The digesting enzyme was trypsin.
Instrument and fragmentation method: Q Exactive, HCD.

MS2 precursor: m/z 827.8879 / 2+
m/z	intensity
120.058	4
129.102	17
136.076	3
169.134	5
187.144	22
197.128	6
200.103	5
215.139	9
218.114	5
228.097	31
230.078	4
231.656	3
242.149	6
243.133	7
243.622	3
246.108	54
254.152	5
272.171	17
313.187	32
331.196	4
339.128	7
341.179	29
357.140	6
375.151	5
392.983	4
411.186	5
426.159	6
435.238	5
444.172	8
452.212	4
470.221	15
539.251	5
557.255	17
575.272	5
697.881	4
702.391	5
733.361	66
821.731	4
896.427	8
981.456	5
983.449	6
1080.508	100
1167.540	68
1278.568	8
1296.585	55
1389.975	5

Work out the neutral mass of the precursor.
The value is 1653.761 Da, the product of (m/z − 1.00728) and 2.

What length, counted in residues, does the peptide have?
Its length is 15 residues.

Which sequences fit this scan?
SGTIESPSYPSNYPR 99%

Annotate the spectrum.
y9 1080.508 | y10 1167.540 | y6 733.361 | y11 1296.585 | b3 246.108 | b3-H2O 228.097 | b4-H2O 341.179 | internal TI-CO 187.144 | y2 272.171 | b6-H2O 557.255 | b5-H2O 470.221 | internal TI 215.139 | y7 896.427 | y11-H2O 1278.568 | internal IE 243.133 | y8 983.449 | internal TI-H2O 197.128 | y3 435.238 | b6 575.272 | a3 218.114 | imm(Y) 136.076

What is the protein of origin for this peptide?
CUB domain-containing protein (TRIADDRAFT_55983, B3RTN0, Trichoplax adhaerens), residues 36 to 50.

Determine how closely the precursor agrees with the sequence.
m/z (calc) = 827.8890; error = -1.3 ppm.

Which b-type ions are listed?
b3 and b6.

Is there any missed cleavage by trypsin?
Missed sites: 0.